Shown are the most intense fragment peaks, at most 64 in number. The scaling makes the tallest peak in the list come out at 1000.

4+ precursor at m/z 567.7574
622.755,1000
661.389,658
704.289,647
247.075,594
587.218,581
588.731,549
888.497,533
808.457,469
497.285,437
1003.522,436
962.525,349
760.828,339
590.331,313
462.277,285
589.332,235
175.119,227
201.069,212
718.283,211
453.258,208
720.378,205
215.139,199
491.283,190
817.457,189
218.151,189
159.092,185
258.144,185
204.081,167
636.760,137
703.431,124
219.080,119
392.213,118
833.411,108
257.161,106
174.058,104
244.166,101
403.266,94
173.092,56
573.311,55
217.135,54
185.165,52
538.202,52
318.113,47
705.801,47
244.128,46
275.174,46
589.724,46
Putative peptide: LEYNYNSHNVYIMADKQK + a calcium ion in place of two protons (+37.947 Da) (site open)
ID confidence: 0.40
Peaks accounted for: b9^2+ at 587.218, y5 at 589.332, b11^2+ at 718.283, y6 at 720.378, y2-NH3 at 258.144, b10^2+ at 636.760, y2-H2O at 257.161, y3 at 403.266, y2 at 275.174

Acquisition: Source organism: Arabidopsis thaliana. Conditions of this sample: strain: Col-0; material: roots; treatment: naphthyl acetic acid; dose: 5 µM; time: 3 days after treatment (17 days growth); medium: 0.3x Murashige and Skoog, 1% sucrose, liquid; extract: anti-GFP co-immunoprecipitation of crosslinked microsomes. Cleavage enzyme: trypsin. Acquired on Q Exactive.